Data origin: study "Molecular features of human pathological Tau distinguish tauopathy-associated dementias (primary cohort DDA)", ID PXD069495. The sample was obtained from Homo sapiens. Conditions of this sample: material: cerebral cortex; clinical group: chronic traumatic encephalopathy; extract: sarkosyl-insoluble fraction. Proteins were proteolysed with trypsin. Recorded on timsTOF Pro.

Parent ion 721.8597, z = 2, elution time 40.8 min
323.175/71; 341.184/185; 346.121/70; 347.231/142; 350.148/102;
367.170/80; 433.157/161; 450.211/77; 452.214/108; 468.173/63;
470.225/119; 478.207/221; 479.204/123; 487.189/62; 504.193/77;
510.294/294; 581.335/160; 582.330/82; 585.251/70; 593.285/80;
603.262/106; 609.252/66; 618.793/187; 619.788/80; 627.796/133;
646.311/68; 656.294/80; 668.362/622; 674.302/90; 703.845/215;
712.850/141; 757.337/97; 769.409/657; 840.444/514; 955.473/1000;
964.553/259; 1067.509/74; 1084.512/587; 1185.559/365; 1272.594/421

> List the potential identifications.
{"GLSTEDATSAYISK": 0.99}

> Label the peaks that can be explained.
y3 347.231
y4 510.294
y5 581.335
y6 668.362
y7 769.409
y8 840.444
y9 955.473
y10 1084.512
y11 1185.559
y11++ 593.285
y12 1272.594
b6 603.262
b7 674.302
y12-H2O++ 627.796
b4-H2O 341.184
b5-H2O 470.225
b6-H2O 585.251
b7-H2O 656.294
b8-H2O 757.337
parent-H2O++ 712.850
internal STED 433.157

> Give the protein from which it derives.
Acyl-CoA-binding domain-containing protein 7 (ACBD7, Q8N6N7), residues 65 to 78.

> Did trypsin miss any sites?
There are none.

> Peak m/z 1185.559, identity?
mz=1185.559; ion=y11; description=the last 11 residues (TEDATSAYISK), charge 1+

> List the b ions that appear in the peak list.
b6 and b7.